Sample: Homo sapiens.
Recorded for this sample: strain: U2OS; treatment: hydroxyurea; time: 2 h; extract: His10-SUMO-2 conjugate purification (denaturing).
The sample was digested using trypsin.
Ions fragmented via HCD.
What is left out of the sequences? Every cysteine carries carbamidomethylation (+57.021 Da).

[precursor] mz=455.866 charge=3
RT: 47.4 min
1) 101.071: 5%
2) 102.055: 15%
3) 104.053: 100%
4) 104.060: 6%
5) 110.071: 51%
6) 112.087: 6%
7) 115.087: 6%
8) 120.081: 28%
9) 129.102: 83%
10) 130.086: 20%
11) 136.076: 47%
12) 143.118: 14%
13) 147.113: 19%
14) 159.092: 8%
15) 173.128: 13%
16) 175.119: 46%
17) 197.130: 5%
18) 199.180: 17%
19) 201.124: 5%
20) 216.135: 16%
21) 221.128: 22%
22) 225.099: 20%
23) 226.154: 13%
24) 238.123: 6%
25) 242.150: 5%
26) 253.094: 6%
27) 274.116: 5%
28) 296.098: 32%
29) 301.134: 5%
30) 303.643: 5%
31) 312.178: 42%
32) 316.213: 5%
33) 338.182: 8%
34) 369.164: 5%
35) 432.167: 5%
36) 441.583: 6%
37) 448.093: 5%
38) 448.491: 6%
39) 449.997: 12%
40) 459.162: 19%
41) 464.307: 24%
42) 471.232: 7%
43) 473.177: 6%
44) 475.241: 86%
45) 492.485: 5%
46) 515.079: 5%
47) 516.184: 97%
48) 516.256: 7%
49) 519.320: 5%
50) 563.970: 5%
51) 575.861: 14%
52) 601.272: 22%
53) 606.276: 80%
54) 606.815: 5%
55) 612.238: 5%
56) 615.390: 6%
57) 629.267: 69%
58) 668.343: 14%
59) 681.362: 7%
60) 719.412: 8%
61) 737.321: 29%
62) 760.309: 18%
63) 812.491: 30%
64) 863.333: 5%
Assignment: (+43.01)-DHYGIMMYHR (prob. 0.99)
Modifications: carbamylation on the N-terminus
Theoretical neutral mass: 1364.5754 Da
From protein: MORC family CW-type zinc finger protein 3 (MORC3, Q14149)
Location: 311-320
Order not fixed by the main ion series: D1-H2
Fragment matches: {"immonium M": 104.053, "immonium H": 110.071, "immonium R-NH3": 112.087, "immonium Y": 136.076, "y1": 175.119, "y3++": 238.123, "b2": 296.098, "y4++": 303.643, "y2": 312.178, "y5++": 369.164, "int. MYH": 432.167, "b3": 459.162, "int. HYGI": 471.232, "y3": 475.241, "b4": 516.184, "a5": 601.272, "y4": 606.276, "b5": 629.267, "y5": 737.321, "b6": 760.309}